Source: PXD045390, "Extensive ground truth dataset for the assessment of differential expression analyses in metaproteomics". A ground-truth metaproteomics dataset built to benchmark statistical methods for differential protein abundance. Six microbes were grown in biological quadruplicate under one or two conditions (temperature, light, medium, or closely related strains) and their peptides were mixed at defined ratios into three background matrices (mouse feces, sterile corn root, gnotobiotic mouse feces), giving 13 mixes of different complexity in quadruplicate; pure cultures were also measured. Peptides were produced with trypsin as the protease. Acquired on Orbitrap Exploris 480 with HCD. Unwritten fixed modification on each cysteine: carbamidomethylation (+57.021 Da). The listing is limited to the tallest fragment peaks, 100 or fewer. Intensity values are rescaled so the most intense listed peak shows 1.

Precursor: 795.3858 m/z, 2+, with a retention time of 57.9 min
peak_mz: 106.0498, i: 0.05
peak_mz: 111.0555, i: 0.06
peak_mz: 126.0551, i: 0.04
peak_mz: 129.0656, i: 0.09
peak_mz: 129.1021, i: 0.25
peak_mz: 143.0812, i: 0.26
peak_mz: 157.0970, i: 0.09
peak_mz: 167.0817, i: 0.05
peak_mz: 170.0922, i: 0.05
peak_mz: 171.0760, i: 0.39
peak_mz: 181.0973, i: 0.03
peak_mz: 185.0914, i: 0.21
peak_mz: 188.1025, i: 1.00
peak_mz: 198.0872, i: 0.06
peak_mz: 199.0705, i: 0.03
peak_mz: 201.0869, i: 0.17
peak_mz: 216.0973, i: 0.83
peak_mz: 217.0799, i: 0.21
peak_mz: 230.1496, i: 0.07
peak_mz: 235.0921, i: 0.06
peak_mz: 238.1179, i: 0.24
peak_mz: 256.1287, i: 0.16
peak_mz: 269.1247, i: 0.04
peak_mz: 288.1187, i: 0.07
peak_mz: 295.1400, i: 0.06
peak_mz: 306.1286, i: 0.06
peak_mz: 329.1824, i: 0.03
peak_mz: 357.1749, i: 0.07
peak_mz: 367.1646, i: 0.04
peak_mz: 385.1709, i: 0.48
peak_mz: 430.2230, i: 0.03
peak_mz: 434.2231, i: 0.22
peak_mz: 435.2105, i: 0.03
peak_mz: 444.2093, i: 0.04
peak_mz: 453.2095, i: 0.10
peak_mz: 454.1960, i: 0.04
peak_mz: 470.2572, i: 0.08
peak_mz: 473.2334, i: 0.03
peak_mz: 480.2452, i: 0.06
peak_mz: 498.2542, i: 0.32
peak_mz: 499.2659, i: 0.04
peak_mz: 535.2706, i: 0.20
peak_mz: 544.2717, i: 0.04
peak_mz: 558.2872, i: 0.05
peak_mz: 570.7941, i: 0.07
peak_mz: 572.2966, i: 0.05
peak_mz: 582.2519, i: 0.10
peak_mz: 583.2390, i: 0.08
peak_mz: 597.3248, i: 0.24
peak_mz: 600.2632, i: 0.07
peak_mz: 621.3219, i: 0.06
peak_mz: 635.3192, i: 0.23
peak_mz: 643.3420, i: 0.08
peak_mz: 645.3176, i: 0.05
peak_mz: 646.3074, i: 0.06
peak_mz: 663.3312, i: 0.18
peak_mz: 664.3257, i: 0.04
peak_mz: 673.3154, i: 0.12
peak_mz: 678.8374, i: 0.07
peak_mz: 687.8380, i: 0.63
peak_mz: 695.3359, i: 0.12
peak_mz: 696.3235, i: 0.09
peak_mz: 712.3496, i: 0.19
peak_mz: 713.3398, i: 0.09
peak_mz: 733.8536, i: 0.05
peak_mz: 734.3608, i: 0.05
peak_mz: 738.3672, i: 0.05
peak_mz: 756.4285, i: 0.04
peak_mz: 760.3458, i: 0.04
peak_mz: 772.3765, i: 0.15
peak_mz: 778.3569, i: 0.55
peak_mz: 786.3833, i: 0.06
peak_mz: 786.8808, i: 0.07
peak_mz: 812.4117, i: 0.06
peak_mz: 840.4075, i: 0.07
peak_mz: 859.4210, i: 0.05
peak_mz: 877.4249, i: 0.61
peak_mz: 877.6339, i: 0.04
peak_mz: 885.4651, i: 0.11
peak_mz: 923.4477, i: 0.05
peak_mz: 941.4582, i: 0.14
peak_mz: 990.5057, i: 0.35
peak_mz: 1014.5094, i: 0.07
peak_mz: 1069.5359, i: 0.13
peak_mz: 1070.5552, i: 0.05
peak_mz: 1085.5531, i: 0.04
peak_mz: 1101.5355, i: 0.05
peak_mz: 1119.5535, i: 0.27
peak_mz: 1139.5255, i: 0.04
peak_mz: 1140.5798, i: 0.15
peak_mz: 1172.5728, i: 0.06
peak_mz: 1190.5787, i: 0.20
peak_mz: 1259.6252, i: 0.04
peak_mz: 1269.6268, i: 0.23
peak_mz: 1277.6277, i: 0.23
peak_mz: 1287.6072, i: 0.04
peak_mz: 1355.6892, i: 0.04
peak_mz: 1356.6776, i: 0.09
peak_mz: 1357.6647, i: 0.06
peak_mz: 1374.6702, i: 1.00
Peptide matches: {"NTPSAEIVDQTKAES": "99%"}
Mods: none | Formula: C65H108N18O28 | Calculated mass: 1588.7580 Da | Precursor error: -0.6 ppm | Neutral mass: 1588.757 Da
Identified fragments: y1 at 106.0498 | PS-CO internal at 157.0970 | PS-H2O internal at 167.0817 | PS internal at 185.0914 | a2 at 188.1025 | b2-H2O at 198.0872 | b2-NH3 at 199.0705 | AE internal at 201.0869 | b2 at 216.0973 | y2-H2O at 217.0799 | TK internal at 230.1496 | y2 at 235.0921 | PSA-H2O internal at 238.1179 | PSA internal at 256.1287 | y3-H2O at 288.1187 | b3-H2O at 295.1400 | y3 at 306.1286 | KAE internal at 329.1824 | TPSA internal at 357.1749 | PSAE internal at 385.1709 | y4 at 434.2231 | VDQT internal at 444.2093 | b5-H2O at 453.2095 | b5-NH3 at 454.1960 | DQTK internal at 473.2334 | PSAEI internal at 498.2542 | y5 at 535.2706 | b6-H2O at 582.2519 | b6-NH3 at 583.2390 | PSAEIV internal at 597.3248 | b6 at 600.2632 | y6-H2O at 645.3176 | y6-NH3 at 646.3074 | y6 at 663.3312 | y13-H2O^2 at 678.8374 | y13^2 at 687.8380 | b7-H2O at 695.3359 | b7-NH3 at 696.3235 | b7 at 713.3398 | b14-H2O^2 at 733.8536 | b14-NH3^2 at 734.3608 | y14^2 at 738.3672 | y7-H2O at 760.3458 | y7 at 778.3569 | prec-H2O^2 at 786.3833 | prec-NH3^2 at 786.8808 | b8 at 812.4117 | y8-H2O at 859.4210 | y8 at 877.4249 | y9 at 990.5057 | y10-H2O at 1101.5355 | y10 at 1119.5535 | b11-NH3 at 1139.5255 | y11-H2O at 1172.5728 | y11 at 1190.5787 | y12-H2O at 1259.6252 | y12 at 1277.6277 | b13 at 1355.6892 | y13-H2O at 1356.6776 | y13 at 1374.6702